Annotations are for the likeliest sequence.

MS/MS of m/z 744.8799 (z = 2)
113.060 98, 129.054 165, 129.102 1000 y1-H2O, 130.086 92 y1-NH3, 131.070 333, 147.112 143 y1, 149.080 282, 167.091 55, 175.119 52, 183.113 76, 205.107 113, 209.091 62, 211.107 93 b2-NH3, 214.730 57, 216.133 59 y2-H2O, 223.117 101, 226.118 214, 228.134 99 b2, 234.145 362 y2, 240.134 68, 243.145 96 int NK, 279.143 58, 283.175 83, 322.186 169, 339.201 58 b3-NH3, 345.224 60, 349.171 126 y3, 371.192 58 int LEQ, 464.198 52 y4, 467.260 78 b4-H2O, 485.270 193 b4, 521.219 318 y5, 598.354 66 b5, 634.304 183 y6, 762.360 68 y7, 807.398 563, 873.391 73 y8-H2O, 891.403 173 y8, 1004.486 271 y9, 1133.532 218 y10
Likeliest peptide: LNKELEQIGDDSK
Assignment confidence: 99%
Molecular formula: C62H105N17O25
From protein: Cingulin (Cgn, P59242)
Residues: 842-854

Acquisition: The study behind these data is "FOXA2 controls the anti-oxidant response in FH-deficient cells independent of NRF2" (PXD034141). Species of origin: Mus musculus. Sample details: strain: Fh1fl/fl cell line; material: cells; genotype: wild type (Fh1 floxed); time: 48 hours culture; extract: RIME immunoprecipitation, on-bead tryptic digest. Proteins were subjected to digestion with trypsin. Spectra were recorded on Q Exactive HF using HCD fragmentation.